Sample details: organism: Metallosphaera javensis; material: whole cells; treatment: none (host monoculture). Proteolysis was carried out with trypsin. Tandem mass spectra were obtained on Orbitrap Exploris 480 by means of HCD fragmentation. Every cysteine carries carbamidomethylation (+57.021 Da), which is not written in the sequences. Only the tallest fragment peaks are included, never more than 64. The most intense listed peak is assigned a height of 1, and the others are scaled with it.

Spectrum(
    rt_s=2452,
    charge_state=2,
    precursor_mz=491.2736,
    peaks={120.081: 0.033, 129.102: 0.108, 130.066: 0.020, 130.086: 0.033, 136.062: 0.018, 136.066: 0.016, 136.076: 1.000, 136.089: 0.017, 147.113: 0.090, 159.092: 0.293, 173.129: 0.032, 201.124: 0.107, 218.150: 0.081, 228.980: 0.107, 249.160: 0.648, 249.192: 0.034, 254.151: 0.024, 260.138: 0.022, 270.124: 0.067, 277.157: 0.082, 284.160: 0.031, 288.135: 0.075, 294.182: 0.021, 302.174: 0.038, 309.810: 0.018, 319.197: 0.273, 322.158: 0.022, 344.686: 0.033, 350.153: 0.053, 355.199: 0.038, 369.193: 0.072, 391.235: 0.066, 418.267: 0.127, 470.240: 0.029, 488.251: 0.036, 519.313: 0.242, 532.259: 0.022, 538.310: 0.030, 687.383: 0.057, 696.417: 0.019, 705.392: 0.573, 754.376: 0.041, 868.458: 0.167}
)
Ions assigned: 147.113 y1 +K | 218.150 y2 +A | 319.197 y3 +T | 418.267 y4 +V | 519.313 y5 +T | 705.392 y6 +W | 868.458 y7 +Y | 277.157 b2 +LY | 129.102 y1-H2O | 130.086 y1-NH3 | 201.124 y2-NH3 | 302.174 y3-NH3 | 687.383 y6-H2O | 344.686 y6-NH3 2+ | 249.160 a2 | 260.138 internal WT-CO | 270.124 internal WT-H2O | 288.135 internal WT | 322.158 internal YW-CO | 350.153 internal YW | 488.251 internal WTVT | 136.076 imm. Y | 159.092 imm. W
Possible sequences:
* LYWTVTAK: very high, 99%
Chemical formula: C48H72N10O12
Calculated mass: 980.5331 Da